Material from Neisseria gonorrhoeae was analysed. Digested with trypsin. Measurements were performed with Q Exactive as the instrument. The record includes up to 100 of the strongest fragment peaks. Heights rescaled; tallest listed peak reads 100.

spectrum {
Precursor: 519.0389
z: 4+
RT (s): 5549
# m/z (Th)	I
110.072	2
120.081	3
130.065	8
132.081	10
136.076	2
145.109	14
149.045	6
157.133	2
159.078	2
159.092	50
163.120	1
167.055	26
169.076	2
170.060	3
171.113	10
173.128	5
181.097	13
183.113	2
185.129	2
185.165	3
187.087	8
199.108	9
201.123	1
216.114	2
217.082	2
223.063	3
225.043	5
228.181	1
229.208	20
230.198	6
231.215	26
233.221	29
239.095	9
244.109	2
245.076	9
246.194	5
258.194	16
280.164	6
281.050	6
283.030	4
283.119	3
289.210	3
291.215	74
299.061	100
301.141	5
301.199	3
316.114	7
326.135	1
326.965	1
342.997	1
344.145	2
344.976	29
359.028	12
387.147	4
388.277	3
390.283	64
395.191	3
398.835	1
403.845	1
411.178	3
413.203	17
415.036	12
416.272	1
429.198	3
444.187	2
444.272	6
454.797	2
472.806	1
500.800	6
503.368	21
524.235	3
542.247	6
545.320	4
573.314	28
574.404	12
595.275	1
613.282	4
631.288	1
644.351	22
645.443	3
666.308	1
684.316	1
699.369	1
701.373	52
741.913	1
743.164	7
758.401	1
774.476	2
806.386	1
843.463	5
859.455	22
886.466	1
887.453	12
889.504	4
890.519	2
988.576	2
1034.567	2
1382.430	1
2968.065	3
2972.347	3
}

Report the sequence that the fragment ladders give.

The precursor appears at m/z 519.0389 with charge 4+; its neutral mass is 2072.126 Da.

y ions: C-terminus first, starting mass water plus a proton (19.018):
y1 291.215: +272.197 = K(+144.10)
y2 390.283: +99.068 = V
y3 503.368: +113.085 = L/I
y4 574.404: +71.036 = A
y5 645.443: +71.039 = A
y6 774.476: +129.033 = E
y7 889.504: +115.028 = D
y8 988.576: +99.072 = V
Difference between MH+ and the last y ion: 1084.56 = a stretch of undetermined residues

In the b series, reading runs from the N-terminus and begins at a proton (1.007):
b1 258.194: +257.187 = L/I with the terminal +144.10
b2 444.272: +186.078 = W
b3 573.314: +129.042 = E
b4 644.351: +71.037 = A
b5 701.373: +57.022 = G
b6 887.453: +186.080 = W

From b 887.453, y 988.576 and the neutral mass: 198.11 = a mass that would fit P + T

The steps fix (itraq4)-LWEAGW<198.11>VDEAALVK(itraq4), where a mass stands for residues that they leave open. Mass does not tell L from I, so L stands for either.

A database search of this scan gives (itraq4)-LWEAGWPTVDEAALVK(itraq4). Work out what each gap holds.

198.11: PT, 198.100 by calculation
Its calculated mass is 2072.119 Da, and the precursor gives 2072.126.

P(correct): 99%
What each peak is:
145.11 whole tag
157.13 int. AL-CO
159.09 Imm-W
171.11 int. PT-CO
173.13 int. TV-CO
181.10 int. PT-H2O
183.11 int. TV-H2O
185.13 int. AL
199.11 int. PT
201.12 int. TV
216.11 int. GW-CO
217.08 int. DE-CO
230.20 a1+
244.11 int. GW
245.08 int. DE
258.19 b1+
291.22 y1+
316.11 int. DEA
326.14 int. VDE-H2O
344.15 int. VDE
390.28 y2+
413.20 int. PTVD
444.19 int. WEAG
444.27 b2+
503.37 y3+
542.25 int. PTVDE
545.32 y9++
573.31 b3+
574.40 y4+
613.28 int. PTVDEA
644.35 b4+
645.44 y5+
701.37 b5+
741.91 y13-H2O++
774.48 y6+
859.46 a6+
887.45 b6+
889.50 y7+
988.58 y8+